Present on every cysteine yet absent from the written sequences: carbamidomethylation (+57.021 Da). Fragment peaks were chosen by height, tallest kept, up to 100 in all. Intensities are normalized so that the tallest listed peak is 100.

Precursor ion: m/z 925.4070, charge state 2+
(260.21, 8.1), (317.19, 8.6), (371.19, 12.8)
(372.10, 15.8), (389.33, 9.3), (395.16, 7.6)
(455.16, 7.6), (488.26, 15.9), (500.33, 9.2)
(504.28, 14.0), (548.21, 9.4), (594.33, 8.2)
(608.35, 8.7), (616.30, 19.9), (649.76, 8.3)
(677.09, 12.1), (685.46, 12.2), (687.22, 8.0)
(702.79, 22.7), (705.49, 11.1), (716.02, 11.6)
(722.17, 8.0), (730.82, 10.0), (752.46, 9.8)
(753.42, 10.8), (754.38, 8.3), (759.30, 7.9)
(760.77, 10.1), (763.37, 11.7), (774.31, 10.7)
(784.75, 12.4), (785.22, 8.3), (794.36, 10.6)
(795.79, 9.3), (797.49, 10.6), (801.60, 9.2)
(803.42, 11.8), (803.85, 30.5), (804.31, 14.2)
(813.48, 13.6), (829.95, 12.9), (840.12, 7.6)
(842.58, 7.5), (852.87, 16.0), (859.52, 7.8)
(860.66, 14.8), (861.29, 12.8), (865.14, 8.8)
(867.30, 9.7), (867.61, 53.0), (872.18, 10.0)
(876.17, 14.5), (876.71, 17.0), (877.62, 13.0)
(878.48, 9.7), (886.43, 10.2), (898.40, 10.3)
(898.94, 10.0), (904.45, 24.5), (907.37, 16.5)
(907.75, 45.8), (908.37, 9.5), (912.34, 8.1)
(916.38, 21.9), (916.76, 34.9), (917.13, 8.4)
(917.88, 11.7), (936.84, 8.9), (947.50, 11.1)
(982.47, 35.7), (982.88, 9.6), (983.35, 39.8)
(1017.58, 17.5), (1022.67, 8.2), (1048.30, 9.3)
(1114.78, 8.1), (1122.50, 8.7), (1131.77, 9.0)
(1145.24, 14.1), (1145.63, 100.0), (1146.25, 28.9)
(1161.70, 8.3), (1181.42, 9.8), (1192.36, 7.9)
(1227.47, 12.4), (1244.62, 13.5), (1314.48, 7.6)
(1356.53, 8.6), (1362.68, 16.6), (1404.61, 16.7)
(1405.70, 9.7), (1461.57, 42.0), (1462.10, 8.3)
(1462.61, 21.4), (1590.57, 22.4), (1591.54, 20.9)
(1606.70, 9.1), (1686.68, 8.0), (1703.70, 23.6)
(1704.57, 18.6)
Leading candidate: GWSDCVYDNHQVEIK (firm)
Molecular formula: C80H116N22O27S
Precursor mass error: -5.8 ppm
Share of listed intensity explained: 40%
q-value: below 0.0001
Explained peaks:
y9 1145.63
y7 867.61
b12 1461.57
b8 983.35
y8 982.47
p-H2O²⁺ 916.76
y13²⁺ 803.85
b14 1703.70
y11²⁺ 702.79
b13 1590.57
b13 13C 1591.54
y5 616.30
b14 13C 1704.57
y11 1404.61
y4 488.26
y10 1244.62
y3-H2O 371.19
y6 753.42
y11 13C 1405.70
y3 389.33
y13 1606.70
y2 260.21
b6-H2O 687.22
b14-NH3 1686.68

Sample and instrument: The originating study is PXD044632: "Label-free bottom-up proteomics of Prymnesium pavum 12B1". The analysed material came from Prymnesium parvum. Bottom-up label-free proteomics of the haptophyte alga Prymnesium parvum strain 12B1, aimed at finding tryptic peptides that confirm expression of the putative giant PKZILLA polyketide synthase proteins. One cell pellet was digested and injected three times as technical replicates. Recorded for this sample: strain: 12B1; material: lyophilized cell pellet; extract: tryptic peptides (urea/SDS lysate). Cleavage enzyme: trypsin. The measurements used Orbitrap Fusion as the mass spectrometer and CID for fragmentation. Fragment tolerance: 0.5 m/z.